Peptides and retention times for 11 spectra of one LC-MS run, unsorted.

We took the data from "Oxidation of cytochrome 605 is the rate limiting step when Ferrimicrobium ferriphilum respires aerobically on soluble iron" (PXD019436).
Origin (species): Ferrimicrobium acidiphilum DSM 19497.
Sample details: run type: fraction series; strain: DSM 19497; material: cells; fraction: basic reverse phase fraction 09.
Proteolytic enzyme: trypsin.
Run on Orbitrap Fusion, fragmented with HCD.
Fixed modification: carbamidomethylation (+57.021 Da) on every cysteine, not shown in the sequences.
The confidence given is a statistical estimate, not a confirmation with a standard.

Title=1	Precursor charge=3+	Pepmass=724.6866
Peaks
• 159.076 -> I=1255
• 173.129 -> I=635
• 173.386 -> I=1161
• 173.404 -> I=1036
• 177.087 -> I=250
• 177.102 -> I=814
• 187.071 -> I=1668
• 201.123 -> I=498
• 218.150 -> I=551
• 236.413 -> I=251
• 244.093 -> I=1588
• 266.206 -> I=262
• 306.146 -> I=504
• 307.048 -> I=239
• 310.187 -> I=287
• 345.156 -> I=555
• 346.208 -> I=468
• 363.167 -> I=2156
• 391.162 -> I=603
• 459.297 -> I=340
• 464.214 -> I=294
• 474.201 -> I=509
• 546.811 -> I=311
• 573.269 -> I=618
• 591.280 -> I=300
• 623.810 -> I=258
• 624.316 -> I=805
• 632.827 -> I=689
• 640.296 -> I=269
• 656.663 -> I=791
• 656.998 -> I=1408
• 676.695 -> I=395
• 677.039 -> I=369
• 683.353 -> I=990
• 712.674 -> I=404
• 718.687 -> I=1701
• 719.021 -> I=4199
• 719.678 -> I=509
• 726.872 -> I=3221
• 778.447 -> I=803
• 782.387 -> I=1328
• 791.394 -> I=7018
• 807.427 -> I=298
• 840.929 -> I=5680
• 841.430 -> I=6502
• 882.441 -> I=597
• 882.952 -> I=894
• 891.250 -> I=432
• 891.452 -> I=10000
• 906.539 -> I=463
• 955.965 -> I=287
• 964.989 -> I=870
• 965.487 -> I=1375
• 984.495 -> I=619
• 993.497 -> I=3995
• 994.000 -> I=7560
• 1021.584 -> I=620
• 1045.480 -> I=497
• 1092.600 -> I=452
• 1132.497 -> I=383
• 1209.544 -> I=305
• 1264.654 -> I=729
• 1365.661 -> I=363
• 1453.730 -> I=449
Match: GEGFTVESTGDADKGYVLQAK (99%)
Fragment annotation:
218.150 y2
346.208 y3
459.297 y4
778.447 y7
906.539 y8
1021.584 y9
1092.600 y10
546.811 y10(2+)
1264.654 y12
632.827 y12(2+)
683.353 y13(2+)
726.872 y14(2+)
791.394 y15(2+)
840.929 y16(2+)
891.452 y17(2+)
964.989 y18(2+)
993.497 y19(2+)
187.071 b2
244.093 b3
391.162 b4
591.280 b6
201.123 y2-17
624.316 y12-17(2+)
782.387 y15-18(2+)
882.441 y17-18(2+)
882.952 y17-17(2+)
955.965 y18-18(2+)
984.495 y19-18(2+)
474.201 b5-18
573.269 b6-18
159.076 a2
363.167 a4
718.687 p-18(3+)
719.021 p-17(3+)
306.146 GFT internal
464.214 DKGY internal
841.430 y16(2+) M+1
965.487 y18(2+) M+1
994.000 y19(2+) M+1
RT (min): 28.4

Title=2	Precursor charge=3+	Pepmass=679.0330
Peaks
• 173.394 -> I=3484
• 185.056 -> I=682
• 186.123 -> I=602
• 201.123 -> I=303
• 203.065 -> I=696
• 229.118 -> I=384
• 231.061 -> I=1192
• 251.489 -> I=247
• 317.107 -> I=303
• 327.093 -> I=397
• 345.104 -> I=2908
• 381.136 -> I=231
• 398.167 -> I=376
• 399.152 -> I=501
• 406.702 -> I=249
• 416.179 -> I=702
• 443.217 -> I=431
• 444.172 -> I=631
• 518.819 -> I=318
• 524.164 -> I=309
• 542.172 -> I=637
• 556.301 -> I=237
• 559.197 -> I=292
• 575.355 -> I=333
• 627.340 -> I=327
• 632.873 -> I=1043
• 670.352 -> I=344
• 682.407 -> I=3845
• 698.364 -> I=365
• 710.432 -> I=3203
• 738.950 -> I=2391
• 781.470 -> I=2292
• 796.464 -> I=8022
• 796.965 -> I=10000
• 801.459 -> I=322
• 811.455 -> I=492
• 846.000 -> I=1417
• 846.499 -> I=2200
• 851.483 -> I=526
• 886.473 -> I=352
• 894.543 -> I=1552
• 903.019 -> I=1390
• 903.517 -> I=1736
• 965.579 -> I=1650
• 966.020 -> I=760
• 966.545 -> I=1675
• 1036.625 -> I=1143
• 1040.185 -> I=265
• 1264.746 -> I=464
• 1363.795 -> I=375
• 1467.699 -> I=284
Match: DDNVDIVDLAALAPNRPVK (99%)
Fragment annotation:
710.432 y6
781.470 y7
894.543 y8
965.579 y9
1036.625 y10
518.819 y10(2+)
575.355 y11(2+)
1264.746 y12
632.873 y12(2+)
1363.795 y13
682.407 y13(2+)
738.950 y14(2+)
796.464 y15(2+)
846.000 y16(2+)
903.019 y17(2+)
231.061 b2
345.104 b3
444.172 b4
559.197 b5
327.093 b3-18
542.172 b5-17
203.065 a2
317.107 a3
416.179 a4
201.123 DI-28 internal
229.118 DI internal
443.217 DIVD internal
796.965 y15(2+) M+1
846.499 y16(2+) M+1
903.517 y17(2+) M+1
RT (min): 37.3

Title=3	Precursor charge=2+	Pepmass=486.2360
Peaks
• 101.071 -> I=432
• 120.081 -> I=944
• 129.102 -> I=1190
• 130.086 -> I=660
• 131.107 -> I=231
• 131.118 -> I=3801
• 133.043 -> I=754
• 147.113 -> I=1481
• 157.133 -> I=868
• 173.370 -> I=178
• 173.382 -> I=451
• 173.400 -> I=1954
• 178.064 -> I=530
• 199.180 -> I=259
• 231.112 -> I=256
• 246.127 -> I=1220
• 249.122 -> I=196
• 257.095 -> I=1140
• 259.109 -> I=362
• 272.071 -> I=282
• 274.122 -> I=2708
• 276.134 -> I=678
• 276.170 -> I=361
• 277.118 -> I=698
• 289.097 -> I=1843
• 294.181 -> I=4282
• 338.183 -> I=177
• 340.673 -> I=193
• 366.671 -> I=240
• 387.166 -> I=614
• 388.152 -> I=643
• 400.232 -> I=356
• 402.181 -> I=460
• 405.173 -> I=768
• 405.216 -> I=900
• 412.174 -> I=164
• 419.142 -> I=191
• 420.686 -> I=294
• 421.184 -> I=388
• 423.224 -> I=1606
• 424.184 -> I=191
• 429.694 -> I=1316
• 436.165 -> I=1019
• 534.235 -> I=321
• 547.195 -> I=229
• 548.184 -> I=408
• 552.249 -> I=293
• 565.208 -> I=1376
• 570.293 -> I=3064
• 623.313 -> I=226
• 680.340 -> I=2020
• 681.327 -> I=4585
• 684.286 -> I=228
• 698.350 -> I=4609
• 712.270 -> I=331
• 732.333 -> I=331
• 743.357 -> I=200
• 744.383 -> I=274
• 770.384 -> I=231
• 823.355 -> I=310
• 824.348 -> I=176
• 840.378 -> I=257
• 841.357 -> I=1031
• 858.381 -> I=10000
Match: LCQFEFK (99%)
Fragment annotation:
147.113 y1
294.181 y2
423.224 y3
570.293 y4
698.350 y5
858.381 y6
429.694 y6(2+)
274.122 b2
402.181 b3
129.102 y1-18
130.086 y1-17
276.170 y2-18
405.216 y3-18
680.340 y5-18
681.327 y5-17
340.673 y5-18(2+)
840.378 y6-18
841.357 y6-17
420.686 y6-18(2+)
421.184 y6-17(2+)
246.127 a2
249.122 FE-28 internal
259.109 FE-18 internal
276.134 QF internal
277.118 FE internal
289.097 CQ internal
424.184 FEF internal
436.165 CQF internal
552.249 QFEF internal
565.208 CQFE internal
101.071 imm. Q
120.081 imm. F
133.043 imm. C(cam)
RT (min): 28.1

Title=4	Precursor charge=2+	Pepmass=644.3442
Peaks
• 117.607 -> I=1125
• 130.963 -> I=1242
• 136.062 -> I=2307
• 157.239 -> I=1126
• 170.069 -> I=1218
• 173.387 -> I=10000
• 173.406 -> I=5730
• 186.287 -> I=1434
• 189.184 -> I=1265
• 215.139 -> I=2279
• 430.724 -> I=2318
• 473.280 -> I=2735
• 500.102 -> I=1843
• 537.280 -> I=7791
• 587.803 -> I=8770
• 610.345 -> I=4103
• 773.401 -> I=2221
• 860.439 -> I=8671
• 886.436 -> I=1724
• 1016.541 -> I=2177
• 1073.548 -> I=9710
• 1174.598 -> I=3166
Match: ITGGVSYHAVAGR (99%)
Fragment annotation:
473.280 y5
610.345 y6
773.401 y7
860.439 y8
430.724 y8(2+)
1016.541 y10
1073.548 y11
537.280 y11(2+)
1174.598 y12
587.803 y12(2+)
215.139 b2
886.436 b9
RT (min): 20.8

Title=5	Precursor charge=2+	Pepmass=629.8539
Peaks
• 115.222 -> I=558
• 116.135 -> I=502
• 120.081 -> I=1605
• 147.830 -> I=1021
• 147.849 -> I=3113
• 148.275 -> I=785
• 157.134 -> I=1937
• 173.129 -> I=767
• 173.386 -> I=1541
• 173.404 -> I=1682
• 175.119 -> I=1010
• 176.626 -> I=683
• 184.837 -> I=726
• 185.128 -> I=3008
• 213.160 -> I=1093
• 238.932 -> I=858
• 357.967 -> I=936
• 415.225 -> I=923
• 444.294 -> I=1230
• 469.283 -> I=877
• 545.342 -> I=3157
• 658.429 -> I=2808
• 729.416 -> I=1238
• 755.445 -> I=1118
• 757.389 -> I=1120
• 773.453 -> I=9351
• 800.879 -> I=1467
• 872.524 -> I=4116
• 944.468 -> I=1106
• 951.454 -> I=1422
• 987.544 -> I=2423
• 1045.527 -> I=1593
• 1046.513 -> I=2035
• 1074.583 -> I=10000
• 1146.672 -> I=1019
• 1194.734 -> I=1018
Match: LASDVDLTVVAR (99%)
Fragment annotation:
175.119 y1
444.294 y4
545.342 y5
658.429 y6
773.453 y7
872.524 y8
987.544 y9
1074.583 y10
185.128 b2
755.445 y7-18
157.134 a2
RT (min): 30.5

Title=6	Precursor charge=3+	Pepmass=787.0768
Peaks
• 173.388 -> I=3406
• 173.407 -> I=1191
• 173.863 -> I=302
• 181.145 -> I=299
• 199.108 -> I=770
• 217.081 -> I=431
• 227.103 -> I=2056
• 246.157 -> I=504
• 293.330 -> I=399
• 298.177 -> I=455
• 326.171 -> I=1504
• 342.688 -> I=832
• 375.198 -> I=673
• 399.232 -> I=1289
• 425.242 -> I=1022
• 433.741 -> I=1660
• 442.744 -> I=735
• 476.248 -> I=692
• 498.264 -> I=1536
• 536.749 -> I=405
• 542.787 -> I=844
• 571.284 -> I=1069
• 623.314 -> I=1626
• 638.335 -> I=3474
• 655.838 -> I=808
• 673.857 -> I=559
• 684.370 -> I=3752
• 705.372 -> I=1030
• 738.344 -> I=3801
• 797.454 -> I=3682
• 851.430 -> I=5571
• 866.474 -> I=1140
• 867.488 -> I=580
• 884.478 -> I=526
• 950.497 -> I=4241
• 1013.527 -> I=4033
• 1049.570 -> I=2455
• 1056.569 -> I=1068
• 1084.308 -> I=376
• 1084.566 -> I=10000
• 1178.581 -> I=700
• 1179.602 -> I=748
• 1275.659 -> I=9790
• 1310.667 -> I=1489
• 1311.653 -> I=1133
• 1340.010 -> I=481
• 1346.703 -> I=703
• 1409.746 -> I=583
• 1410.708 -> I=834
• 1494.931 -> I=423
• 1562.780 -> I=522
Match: RDVEALISEAPEVVIDFTEAR (99%)
Fragment annotation:
246.157 y2
375.198 y3
476.248 y4
623.314 y5
738.344 y6
851.430 y7
950.497 y8
1049.570 y9
1275.659 y11
638.335 y11(2+)
1346.703 y12
673.857 y12(2+)
1562.780 y14
571.284 b5
684.370 b6
342.688 b6(2+)
797.454 b7
399.232 b7(2+)
884.478 b8
442.744 b8(2+)
1013.527 b9
1084.566 b10
542.787 b10(2+)
1310.667 b12
655.838 b12(2+)
1409.746 b13
705.372 b13(2+)
866.474 b8-18
433.741 b8-18(2+)
498.264 b9-18(2+)
1056.569 a10
199.108 PE-28 internal
217.081 SE internal
227.103 PE internal
326.171 PEV internal
425.242 PEVV internal
RT (min): 45.4

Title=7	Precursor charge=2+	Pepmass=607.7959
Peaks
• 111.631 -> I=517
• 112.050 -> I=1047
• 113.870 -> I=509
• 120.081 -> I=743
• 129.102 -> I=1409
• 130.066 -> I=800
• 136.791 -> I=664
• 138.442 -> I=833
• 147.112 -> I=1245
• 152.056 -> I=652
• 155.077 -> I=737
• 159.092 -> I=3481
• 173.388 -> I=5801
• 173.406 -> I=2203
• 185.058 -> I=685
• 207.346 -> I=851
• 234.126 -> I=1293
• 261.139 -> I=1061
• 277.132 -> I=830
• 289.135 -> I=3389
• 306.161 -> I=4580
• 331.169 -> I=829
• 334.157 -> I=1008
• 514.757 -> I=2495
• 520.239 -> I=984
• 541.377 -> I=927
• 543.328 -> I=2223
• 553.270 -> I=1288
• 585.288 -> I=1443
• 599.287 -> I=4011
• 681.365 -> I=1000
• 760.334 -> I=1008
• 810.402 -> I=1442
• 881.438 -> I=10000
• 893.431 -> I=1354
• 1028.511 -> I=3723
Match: WFAEKDYQK (99%)
Fragment annotation:
147.112 y1
553.270 y4
277.132 y4(2+)
681.365 y5
810.402 y6
881.438 y7
1028.511 y8
514.757 y8(2+)
334.157 b2
129.102 y1-18
760.334 b6-17
306.161 a2
599.287 p-17(2+)
120.081 imm. F
159.092 imm. W
RT (min): 22.8

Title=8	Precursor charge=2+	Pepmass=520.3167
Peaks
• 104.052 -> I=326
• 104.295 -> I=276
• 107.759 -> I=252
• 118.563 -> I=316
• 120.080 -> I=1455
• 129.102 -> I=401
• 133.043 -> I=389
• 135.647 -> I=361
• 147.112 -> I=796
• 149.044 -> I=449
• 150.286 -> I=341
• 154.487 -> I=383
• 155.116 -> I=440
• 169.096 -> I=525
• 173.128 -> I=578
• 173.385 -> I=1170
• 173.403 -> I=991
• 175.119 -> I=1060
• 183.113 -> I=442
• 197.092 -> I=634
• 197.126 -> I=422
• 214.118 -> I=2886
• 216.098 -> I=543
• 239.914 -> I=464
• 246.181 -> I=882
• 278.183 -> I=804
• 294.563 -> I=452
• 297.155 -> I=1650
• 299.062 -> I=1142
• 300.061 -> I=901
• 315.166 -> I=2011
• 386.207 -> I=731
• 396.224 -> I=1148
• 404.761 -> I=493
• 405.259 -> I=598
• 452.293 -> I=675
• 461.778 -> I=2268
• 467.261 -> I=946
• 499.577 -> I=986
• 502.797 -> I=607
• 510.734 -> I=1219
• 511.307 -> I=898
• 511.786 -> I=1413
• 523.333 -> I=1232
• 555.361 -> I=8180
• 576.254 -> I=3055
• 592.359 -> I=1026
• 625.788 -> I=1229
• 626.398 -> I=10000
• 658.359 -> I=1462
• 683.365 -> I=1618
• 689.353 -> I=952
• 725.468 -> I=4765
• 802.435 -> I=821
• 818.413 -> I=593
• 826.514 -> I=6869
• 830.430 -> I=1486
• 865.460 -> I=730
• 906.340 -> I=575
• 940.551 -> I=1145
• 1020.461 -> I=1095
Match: VNTVAPGLIR (99%)
Fragment annotation:
175.119 y1
555.361 y5
278.183 y5(2+)
626.398 y6
725.468 y7
826.514 y8
940.551 y9
214.118 b2
315.166 b3
461.778 y9-18(2+)
197.092 b2-17
297.155 b3-18
396.224 b4-18
467.261 b5-18
511.307 p-18(2+)
169.096 AP internal
216.098 NT internal
RT (min): 26.7

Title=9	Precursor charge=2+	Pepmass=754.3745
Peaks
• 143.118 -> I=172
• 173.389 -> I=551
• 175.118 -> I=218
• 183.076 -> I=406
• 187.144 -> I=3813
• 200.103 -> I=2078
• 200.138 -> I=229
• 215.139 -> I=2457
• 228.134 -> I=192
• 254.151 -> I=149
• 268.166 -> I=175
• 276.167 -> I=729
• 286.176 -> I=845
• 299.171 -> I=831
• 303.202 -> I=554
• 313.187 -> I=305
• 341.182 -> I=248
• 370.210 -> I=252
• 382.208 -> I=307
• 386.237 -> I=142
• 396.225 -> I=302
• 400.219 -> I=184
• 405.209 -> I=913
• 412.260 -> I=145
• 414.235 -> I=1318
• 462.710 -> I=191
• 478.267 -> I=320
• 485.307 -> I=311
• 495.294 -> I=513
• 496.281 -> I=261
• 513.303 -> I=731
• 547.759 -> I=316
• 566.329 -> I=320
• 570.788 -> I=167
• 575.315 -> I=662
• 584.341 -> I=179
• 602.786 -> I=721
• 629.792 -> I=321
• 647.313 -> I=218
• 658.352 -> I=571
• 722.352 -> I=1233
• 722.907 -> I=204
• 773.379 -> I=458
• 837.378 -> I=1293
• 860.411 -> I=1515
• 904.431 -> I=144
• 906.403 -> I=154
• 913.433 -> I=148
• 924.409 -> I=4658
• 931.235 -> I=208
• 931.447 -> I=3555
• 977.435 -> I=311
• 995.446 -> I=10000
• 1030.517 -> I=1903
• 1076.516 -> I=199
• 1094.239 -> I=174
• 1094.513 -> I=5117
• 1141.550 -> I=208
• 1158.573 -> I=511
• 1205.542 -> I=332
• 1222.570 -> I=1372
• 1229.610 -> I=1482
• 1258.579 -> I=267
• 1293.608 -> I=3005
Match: TIAQVASDM(ox)GIETR (99%)
Fragment annotation:
175.118 y1
276.167 y2
405.209 y3
575.315 y5
722.352 y6
837.378 y7
924.409 y8
462.710 y8(2+)
995.446 y9
1094.513 y10
547.759 y10(2+)
1222.570 y11
1293.608 y12
647.313 y12(2+)
215.139 b2
286.176 b3
414.235 b4
513.303 b5
584.341 b6
658.352 y6-64
773.379 y7-64
860.411 y8-64
906.403 y8-18
931.447 y9-64
977.435 y9-18
1030.517 y10-64
1158.573 y11-64
1205.542 y11-17
602.786 y11-18(2+)
1229.610 y12-64
268.166 b3-18
396.225 b4-18
495.294 b5-18
496.281 b5-17
566.329 b6-18
187.144 a2
386.237 a4
485.307 a5
200.103 AQ internal
200.138 QV-28 internal
228.134 QV internal
299.171 AQV internal
313.187 IAQ internal
370.210 AQVA internal
RT (min): 25.3

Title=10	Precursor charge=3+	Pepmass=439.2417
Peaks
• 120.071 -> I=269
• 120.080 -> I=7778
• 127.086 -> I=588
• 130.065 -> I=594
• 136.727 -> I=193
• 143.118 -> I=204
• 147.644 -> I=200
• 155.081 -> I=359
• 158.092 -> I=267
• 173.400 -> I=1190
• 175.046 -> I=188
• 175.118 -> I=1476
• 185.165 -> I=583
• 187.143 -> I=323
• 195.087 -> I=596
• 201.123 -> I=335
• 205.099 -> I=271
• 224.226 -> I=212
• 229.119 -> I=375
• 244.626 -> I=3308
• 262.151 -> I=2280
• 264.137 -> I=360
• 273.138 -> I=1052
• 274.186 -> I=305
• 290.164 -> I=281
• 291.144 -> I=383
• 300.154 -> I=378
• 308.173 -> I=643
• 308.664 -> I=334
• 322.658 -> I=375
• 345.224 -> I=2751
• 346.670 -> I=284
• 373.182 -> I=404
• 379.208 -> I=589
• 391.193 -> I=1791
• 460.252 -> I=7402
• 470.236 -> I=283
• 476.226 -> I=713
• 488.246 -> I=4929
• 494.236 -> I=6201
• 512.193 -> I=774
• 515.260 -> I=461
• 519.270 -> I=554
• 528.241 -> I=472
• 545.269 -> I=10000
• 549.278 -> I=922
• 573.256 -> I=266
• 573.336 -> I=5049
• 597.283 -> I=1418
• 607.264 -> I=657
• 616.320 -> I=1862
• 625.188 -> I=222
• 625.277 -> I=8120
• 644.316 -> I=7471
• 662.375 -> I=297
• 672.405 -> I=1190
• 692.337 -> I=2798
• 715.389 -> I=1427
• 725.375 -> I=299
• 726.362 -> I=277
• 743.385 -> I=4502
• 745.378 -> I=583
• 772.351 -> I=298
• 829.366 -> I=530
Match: ERTWAVIDAVR (99%)
Fragment annotation:
175.118 y1
274.186 y2
345.224 y3
460.252 y4
573.336 y5
672.405 y6
644.316 b5
322.658 b5(2+)
743.385 b6
158.092 y1-17
725.375 b6-18
726.362 b6-17
616.320 a5
715.389 a6
300.154 IDA internal
RT (min): 29.3

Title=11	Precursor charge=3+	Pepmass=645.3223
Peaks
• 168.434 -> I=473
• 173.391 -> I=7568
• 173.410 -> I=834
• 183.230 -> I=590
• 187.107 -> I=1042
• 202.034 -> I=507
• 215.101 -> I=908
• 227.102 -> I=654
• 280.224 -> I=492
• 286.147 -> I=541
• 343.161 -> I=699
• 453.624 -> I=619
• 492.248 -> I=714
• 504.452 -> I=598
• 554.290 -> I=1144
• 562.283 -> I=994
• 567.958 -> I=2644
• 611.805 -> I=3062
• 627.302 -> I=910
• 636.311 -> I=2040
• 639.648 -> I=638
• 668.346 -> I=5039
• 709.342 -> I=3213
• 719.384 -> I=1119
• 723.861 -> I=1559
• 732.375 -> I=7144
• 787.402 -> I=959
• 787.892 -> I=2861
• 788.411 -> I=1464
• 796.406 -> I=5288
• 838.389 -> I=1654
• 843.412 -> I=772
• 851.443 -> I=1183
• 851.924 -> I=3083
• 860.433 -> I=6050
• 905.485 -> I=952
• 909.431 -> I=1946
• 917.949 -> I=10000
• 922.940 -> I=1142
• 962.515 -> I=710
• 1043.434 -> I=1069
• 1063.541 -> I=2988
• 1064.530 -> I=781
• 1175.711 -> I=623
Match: VDQQQLDRLEGWYQR (99%)
Fragment annotation:
709.342 y5
838.389 y6
554.290 y8(2+)
611.805 y9(2+)
668.346 y10(2+)
732.375 y11(2+)
796.406 y12(2+)
860.433 y13(2+)
917.949 y14(2+)
215.101 b2
343.161 b3
492.248 b8(2+)
286.147 y2-17
723.861 y11-17(2+)
787.402 y12-18(2+)
787.892 y12-17(2+)
851.924 y13-17(2+)
909.431 y14-17(2+)
187.107 a2
639.648 p-17(3+)
RT (min): 31.9